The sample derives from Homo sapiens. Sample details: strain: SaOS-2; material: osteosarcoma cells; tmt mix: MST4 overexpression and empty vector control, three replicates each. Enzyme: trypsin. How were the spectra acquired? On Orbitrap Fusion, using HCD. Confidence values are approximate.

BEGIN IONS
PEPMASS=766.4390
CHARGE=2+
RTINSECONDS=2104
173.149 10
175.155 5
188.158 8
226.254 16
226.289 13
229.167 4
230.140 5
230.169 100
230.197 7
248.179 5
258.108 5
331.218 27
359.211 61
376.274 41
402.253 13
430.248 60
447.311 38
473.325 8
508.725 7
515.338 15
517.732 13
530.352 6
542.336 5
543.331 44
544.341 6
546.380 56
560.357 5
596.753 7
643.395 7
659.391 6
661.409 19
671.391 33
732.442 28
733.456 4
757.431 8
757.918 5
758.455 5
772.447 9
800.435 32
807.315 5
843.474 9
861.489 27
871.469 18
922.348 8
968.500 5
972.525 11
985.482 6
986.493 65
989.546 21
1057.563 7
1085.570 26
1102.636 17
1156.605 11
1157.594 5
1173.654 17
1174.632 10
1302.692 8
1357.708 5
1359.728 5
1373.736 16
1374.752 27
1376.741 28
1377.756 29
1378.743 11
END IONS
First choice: (tmt)-EALQEADVAK(tmt)
Match probability: 99%
Mods: a TMT 6/10/11-plex tag on the N-terminus and a TMT 6/10/11-plex tag on K10; Molecular formula: C61[13C]8H116N14[15N]2O22; Calculated mass: 1530.8659 Da; Error: -1.6 ppm; Explained intensity: 72%; Cleavages seen: 9 of 9; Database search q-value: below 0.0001; Source protein: Disks large homolog 5 (DLG5, Q8TDM6); Protein positions: 511-520; Observed mass: 1530.863 Da; Order not fixed by the main ion series: none
Assigned peaks:
230.169,whole tag
258.108,int(QE)
331.218,a1
359.211,b1
376.274,y1
402.253,a2
430.248,b2
447.311,y2
515.338,a3
543.331,b3
546.380,y3
643.395,y4-H2O
661.409,y4
671.391,b4
732.442,y5
757.431,precursor-H2O 2+
757.918,precursor-NH3 2+
800.435,b5
843.474,y6-H2O
861.489,y6
871.469,b6
972.525,y7-NH3
986.493,b7
989.546,y7
1057.563,a8
1085.570,b8
1102.636,y8
1156.605,b9
1173.654,y9